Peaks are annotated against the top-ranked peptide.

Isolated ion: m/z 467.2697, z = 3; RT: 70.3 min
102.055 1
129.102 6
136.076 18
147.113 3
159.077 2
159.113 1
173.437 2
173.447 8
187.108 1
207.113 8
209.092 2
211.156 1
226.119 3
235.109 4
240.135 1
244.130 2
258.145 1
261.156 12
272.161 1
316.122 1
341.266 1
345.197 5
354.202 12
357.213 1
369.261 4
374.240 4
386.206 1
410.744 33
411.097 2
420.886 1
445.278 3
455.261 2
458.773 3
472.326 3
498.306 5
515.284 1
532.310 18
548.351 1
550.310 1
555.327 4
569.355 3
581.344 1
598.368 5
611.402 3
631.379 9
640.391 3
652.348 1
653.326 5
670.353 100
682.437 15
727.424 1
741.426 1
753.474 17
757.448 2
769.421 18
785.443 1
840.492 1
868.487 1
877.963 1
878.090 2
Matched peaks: 147.113 y1 +K | 261.156 y2 +N | 374.240 y3 +L | 445.278 y4 +A | 532.310 y5 +S | 631.379 y6 +V | 369.261 b3 +RVI | 498.306 b4 +E | 555.327 b5 +G | 670.353 b6 +D | 769.421 b7 +V | 868.487 b8 +V | 129.102 y1-H2O | 244.130 y2-NH3 | 357.213 y3-NH3 | 515.284 y5-NH3 | 258.145 y5-NH3^2 | 652.348 b6-H2O | 653.326 b6-NH3 | 341.266 a3 | 741.426 a7 | 840.492 a8 | 159.077 SA internal | 159.113 VS-CO internal | 187.108 VS internal | 272.161 SAL internal | 386.206 SALN internal | 102.055 immonium E
Matches:
1) RVIEGDVVSALNK - 0.99
Modified residues: none | Elemental formula: C60H106N18O20 | Theoretical neutral mass: 1398.7831 Da | Precursor mass error: +3.0 ppm | Explained intensity: 56% | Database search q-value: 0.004 | Protein match: LIM and senescent cell antigen-like-containing domain protein 1 (LIMS1, P48059) | Location: 257-269 | Species: Homo sapiens | Observed mass: 1398.787 Da

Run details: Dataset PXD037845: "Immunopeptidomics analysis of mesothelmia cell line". organism=Homo sapiens. Digestion: none; peptides measured without protease treatment. The instrument used was Orbitrap Fusion.